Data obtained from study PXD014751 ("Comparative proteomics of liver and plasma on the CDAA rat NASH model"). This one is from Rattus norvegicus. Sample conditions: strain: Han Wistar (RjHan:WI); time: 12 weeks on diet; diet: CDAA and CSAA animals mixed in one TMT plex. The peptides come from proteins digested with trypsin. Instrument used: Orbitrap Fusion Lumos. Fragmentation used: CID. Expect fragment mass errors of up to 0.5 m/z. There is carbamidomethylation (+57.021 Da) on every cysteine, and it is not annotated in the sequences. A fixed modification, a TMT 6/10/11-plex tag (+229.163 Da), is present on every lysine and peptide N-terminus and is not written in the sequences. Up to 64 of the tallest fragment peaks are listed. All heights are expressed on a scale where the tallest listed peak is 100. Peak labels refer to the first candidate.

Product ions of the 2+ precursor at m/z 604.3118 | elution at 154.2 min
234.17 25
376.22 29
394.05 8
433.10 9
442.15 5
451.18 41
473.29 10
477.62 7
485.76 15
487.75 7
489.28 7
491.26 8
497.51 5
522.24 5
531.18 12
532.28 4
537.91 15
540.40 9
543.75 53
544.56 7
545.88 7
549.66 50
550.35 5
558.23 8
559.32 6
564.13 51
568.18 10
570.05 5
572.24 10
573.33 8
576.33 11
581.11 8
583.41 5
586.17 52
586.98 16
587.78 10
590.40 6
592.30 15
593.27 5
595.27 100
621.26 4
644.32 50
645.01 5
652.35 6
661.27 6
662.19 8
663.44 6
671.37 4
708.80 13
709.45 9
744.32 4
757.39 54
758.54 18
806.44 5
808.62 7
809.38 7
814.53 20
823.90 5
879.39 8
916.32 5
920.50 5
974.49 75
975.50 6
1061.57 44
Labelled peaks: y2 +SQ (234.17), y3 +C (394.05), y4 +G (451.18), y5 +L (564.13), y8 +N[Deamidated]SI (879.39), b3 +VN[Deamidated]S (531.18), b4 +I (644.32), b5 +L (757.39), b6 +G (814.53), b7 +C (974.49), b8 +S (1061.57), y4-H2O (433.10), precursor-H2O(2+) (595.27), b3 13C (532.28), b5 13C (758.54), b7 13C (975.50)
Match: VN[Deamidated]SILGCSQ - highly likely, 95%
Modified residues: deamidation on N2
Chemical formula: C47[13C]4H87N12[15N]O18S
Calculated mass: 1206.6117 Da
Precursor error: -2.2 ppm
Intensity explained: 50%
Backbone bonds with an ion: 7 of 8
Protein's organism: Rattus norvegicus